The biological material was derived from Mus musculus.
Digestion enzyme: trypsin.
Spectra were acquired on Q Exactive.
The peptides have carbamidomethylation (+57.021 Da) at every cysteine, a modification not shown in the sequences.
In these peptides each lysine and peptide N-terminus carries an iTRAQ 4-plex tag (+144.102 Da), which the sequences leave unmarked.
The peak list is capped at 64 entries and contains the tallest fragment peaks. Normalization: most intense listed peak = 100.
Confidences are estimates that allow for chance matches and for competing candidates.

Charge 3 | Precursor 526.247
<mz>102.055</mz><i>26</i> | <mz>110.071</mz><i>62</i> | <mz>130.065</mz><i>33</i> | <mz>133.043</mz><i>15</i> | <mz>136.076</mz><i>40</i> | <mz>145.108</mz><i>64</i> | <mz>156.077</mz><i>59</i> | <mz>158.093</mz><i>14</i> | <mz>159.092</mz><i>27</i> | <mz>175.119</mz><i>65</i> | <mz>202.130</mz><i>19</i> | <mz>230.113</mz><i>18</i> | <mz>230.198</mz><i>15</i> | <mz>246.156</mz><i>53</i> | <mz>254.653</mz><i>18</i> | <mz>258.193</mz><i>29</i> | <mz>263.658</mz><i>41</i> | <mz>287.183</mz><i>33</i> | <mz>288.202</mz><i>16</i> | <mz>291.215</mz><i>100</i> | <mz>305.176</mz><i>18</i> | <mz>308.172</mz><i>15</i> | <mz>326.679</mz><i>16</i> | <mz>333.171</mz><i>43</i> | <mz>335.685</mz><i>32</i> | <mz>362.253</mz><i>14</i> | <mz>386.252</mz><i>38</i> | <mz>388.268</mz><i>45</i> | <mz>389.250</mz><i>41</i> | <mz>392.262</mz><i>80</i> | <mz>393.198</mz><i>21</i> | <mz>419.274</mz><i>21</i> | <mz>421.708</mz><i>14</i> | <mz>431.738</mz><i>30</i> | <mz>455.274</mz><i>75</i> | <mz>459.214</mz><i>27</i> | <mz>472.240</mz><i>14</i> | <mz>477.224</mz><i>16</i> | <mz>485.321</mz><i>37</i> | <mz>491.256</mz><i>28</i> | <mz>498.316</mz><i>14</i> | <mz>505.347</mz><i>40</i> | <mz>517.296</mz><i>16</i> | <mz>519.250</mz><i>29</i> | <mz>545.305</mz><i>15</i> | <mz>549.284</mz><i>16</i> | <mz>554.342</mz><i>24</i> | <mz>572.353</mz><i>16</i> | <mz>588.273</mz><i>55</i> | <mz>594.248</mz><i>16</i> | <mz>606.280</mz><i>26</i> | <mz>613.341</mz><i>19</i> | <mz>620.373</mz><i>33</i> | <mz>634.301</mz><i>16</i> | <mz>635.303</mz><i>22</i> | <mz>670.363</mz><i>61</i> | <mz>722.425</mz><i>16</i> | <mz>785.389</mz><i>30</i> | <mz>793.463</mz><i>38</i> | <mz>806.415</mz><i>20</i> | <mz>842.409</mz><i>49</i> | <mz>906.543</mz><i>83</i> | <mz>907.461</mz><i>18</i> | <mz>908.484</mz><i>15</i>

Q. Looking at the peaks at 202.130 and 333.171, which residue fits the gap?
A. The residue mass of methionine (M) is 131.040, which matches the gap of 131.041.

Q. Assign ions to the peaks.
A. y1 at 175.119; cleaved tag at 145.108; imm. H at 110.071; y6 at 670.363; b4-H2O at 588.273; y8 at 842.409; b2 at 333.171; y4²⁺ at 263.658; y3 at 389.250; y6²⁺ at 335.685; y7 at 785.389; b3 at 519.250; a3 at 491.256; imm. W at 159.092; b4 at 606.280; imm. E at 102.055; y7²⁺ at 393.198; b1 at 202.130; y5 at 613.341; a2 at 305.176; y4-H2O²⁺ at 254.653; y9-H2O²⁺ at 477.224; y6-H2O²⁺ at 326.679; y2 at 288.202; y1-NH3 at 158.093; y8²⁺ at 421.708

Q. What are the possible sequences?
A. GMWSEGN(deam)GSHTIR (prob. 0.99)